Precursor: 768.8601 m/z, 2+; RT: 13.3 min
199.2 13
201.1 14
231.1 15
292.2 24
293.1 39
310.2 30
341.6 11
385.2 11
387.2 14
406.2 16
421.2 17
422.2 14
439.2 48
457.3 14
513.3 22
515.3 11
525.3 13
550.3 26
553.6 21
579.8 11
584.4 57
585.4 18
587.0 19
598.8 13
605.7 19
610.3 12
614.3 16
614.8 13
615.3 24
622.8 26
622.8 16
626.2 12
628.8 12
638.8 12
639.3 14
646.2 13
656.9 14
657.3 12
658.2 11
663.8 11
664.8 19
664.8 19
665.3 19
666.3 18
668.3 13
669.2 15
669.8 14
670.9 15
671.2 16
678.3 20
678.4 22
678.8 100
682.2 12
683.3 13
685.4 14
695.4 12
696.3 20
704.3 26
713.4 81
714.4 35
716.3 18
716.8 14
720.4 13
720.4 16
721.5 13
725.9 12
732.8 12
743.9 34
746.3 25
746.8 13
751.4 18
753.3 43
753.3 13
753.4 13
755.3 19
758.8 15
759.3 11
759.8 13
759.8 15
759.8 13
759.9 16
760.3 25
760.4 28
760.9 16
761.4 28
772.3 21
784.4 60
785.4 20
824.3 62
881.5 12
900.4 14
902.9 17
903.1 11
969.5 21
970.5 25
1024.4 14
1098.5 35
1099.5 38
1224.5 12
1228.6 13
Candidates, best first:
1. VVDKAAEAGGAEEQY | 0.99
Mods: none | Theoretical neutral mass: 1535.7104 Da | Error: -3.1 ppm | Bonds covered: 10 of 14 | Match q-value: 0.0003 | Protein match: Microtubule-associated protein 1B (MAP1B, P46821) | Species: Homo sapiens | Specificity: one end was not made by the enzyme | Order not shown by the fragments: D3-A5, Q14-Y15
Identified fragments: b2 at 199.2, y2-H2O at 292.2, y2-NH3 at 293.1, y2 at 310.2, y3-H2O or b9++ at 421.2, y3 at 439.2, b5 at 513.3, b6 at 584.4, b6 isotope at 585.4, y5 at 639.3, b7-H2O at 695.4, y6 at 696.3, b7 at 713.4, b7 isotope at 714.4, y7 at 753.3, p-H2O++ at 759.9, b8 at 784.4, b8 isotope at 785.4, y8 at 824.3, b10-NH3 at 881.5, b11 at 969.5, y10 at 1024.4, b12 at 1098.5

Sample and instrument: Organism of origin: Homo sapiens. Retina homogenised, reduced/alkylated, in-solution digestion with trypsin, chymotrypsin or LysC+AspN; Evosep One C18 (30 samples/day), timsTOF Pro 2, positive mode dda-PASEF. The sample: material: neural retina; clinical group: healthy (no visual impairment). The protease here was chymotrypsin. Acquisition instrument: timsTOF Pro 2. Low-resolution MS/MS; allow 0.5 m/z on fragment masses.